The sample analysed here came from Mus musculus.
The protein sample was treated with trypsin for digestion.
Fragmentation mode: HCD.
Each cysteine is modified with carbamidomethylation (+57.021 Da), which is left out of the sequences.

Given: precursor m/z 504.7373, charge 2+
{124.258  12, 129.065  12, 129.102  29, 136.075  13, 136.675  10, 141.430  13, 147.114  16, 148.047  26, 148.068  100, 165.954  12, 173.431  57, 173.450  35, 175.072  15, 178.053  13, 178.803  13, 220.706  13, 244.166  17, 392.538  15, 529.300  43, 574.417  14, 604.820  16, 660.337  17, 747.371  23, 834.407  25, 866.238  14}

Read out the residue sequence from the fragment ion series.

The 2+ precursor at m/z 504.7373 corresponds to a neutral mass of 1007.460 Da.

From the C-terminus, the y series, with water plus one proton (19.018) as its origin:
y1 147.114: +128.096 = K
y2 244.166: +97.052 = P
y 529.300: +285.134 = tentatively E + R, or V + W, order unknown
y 660.337: +131.037 = M
y 747.371: +87.034 = S
y 834.407: +87.036 = S
Between the last y ion and the whole peptide (MH+): 174.06 = possibly S + S

What the steps support is (174.06 Da)SSM(285.134 Da)PK; they leave the rest open.

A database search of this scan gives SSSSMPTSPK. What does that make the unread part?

- SS: calculated 174.064, observed 174.06
- PTS: calculated 285.132, observed 285.134
The peptide's calculated mass is 1007.459 Da.

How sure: 99%
Matched peaks: 147.11 (y1); 244.17 (y2); 529.30 (y5); 660.34 (y6); 747.37 (y7); 834.41 (y8); 175.07 (b2); 129.10 (y1-H2O)